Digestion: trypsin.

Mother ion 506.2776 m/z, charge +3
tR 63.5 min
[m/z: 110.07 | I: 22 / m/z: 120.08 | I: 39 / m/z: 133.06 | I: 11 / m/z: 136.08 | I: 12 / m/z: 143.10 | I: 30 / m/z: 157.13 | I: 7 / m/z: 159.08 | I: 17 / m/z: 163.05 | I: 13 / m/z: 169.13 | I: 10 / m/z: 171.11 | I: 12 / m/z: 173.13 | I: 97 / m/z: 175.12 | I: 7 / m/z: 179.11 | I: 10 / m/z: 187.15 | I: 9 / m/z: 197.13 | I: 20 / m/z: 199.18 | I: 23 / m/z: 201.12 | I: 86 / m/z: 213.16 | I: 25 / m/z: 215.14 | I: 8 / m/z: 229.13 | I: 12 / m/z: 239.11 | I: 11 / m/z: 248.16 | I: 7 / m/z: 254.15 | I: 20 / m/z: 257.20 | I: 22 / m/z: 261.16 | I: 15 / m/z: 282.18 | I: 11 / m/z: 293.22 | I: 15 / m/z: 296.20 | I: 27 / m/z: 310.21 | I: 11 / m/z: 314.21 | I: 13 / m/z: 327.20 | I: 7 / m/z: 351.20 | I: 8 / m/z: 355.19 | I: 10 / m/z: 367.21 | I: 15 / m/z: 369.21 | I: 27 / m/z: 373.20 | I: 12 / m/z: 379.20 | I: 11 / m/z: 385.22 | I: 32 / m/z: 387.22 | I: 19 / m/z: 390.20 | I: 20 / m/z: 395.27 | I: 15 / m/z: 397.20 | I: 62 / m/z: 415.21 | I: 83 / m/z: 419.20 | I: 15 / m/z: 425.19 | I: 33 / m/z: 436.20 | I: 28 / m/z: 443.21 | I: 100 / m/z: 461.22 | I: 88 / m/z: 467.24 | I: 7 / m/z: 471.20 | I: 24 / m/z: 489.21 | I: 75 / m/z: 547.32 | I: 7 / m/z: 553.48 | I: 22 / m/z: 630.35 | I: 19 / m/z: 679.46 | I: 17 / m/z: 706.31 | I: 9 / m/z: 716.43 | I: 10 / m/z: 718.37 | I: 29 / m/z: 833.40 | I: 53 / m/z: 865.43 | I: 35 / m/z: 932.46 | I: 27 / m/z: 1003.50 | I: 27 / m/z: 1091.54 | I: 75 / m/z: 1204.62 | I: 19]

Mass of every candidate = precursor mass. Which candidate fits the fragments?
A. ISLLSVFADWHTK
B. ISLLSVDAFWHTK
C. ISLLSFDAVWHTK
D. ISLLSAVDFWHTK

Option D, ISLLSAVDFWHTK.

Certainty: 99%
Marked peaks: 110.07 (H immonium), 120.08 (F immonium), 173.13 (a2), 201.12 (b2), 248.16 (y2), 296.20 (b3-H2O), 314.21 (b3), 367.21 (y3-H2O), 385.22 (y3), 425.19 (internal WHT), 718.37 (y5), 833.40 (y6), 932.46 (y7), 1003.50 (y8)